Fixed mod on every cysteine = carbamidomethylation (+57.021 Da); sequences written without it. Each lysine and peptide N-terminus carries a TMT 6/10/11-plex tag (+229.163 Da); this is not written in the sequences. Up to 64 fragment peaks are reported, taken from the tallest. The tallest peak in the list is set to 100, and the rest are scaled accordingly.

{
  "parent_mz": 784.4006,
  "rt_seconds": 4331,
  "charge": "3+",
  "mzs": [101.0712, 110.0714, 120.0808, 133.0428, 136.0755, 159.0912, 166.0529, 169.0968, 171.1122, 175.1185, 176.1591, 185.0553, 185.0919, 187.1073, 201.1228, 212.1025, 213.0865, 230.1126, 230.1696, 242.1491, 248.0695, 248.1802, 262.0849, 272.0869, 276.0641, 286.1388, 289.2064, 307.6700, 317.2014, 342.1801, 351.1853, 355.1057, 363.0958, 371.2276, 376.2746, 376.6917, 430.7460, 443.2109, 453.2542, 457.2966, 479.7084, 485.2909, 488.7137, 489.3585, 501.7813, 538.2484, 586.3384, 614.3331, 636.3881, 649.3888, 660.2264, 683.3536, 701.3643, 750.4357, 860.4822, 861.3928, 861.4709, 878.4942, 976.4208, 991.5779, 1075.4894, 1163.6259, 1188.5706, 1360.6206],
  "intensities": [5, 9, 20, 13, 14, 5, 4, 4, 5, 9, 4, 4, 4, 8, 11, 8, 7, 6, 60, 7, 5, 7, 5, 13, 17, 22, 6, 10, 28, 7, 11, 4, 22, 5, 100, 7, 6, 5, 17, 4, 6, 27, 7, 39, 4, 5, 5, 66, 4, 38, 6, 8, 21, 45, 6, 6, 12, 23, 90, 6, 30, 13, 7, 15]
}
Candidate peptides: {"SPAESCDVLGDIQTCIK": "99%"}
Elemental formula: C93[13C]8H169N23[15N]2O34S2
Monoisotopic mass: 2350.1914 Da
Explained intensity: 79%
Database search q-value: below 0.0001
Protein: Myb-binding protein 1A (Mybbp1a, Q7TPV4)
Organism: Mus musculus
Residues whose order the peaks leave open: P2-A3, G10-D11
Annotated peaks:
mz,ion
101.07,Imm-Q
133.04,Imm-C(cam)
169.10,internal PA
171.11,internal LG
212.10,internal QT-H2O
230.11,internal QT
230.17,intact tag
242.15,internal IQ
248.07,internal SC
262.08,internal TC
276.06,internal CD
286.14,internal LGD
289.21,a(1)
317.20,b(1)
363.10,internal SCD
376.27,y(1)
430.75,y(5)-H2O 2+
457.30,a(3)
485.29,b(3)
489.36,y(2)
586.34,a(4)
614.33,b(4)
649.39,y(3)
660.23,internal PAESCD
683.35,b(5)-H2O
701.36,b(5)
750.44,y(4)
860.48,y(5)-H2O
861.39,b(6)
861.47,y(5)-NH3
878.49,y(5)
976.42,b(7)
991.58,y(6)
1075.49,b(8)
1163.63,y(8)
1188.57,b(9)
1360.62,b(11)

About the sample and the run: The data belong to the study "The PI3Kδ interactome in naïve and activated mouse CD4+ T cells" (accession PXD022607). Taxonomy: Mus musculus. Conditions of this sample: material: CD4+ T cell blasts; extract: streptavidin affinity purification; mixed: p110δ-AviTag vs control pull-down, unstimulated vs TCR-stimulated. Proteolytic enzyme: trypsin. Spectra were acquired by HCD fragmentation; the instrument was Q Exactive Plus.